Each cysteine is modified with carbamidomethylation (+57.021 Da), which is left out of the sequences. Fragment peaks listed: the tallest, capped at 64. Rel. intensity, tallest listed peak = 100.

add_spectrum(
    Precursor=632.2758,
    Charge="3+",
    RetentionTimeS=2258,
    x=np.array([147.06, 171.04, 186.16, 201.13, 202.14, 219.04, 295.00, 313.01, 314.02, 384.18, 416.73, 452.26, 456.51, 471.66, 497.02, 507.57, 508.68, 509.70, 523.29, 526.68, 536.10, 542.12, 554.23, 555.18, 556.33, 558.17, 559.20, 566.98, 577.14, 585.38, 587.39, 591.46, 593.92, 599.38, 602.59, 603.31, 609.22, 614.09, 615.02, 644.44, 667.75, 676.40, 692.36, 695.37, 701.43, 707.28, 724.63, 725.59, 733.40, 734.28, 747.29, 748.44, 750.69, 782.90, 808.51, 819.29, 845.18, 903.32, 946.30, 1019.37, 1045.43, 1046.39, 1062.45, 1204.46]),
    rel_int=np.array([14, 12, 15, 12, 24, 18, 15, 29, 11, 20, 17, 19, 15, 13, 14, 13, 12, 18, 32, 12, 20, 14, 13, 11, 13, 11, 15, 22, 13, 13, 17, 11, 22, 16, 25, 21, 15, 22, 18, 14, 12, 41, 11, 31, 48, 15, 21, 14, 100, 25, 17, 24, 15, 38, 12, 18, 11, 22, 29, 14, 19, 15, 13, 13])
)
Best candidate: ESNVNM(+15.99)WDAHGDGYRK (confidence 99%)
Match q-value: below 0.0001 | Measured neutral mass: 1893.806 Da | Residues whose order the peaks leave open: E1-N3, G11-D12, G13-R15
Fragment matches:
147.06	y1
313.01	b3-H2O
416.73	y7²⁺
452.26	y8²⁺
497.02	b8²⁺
509.70	y9²⁺
523.29	y4
676.40	y11²⁺
695.37	y6
733.40	y12²⁺
782.90	y13²⁺
903.32	y8
1045.43	b9-H2O
1046.39	b9-H2O 13C
1204.46	y10

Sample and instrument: Source species: Filifactor alocis. Sample details: material: cells; medium: fastidious anaerobe agar; time: 3 days; extract: tryptic digest (PreOmics iST). Protease for the digest: trypsin. Fragmentation by HCD; spectra measured on Orbitrap Fusion. MS2 resolution: low (0.5 m/z tolerance).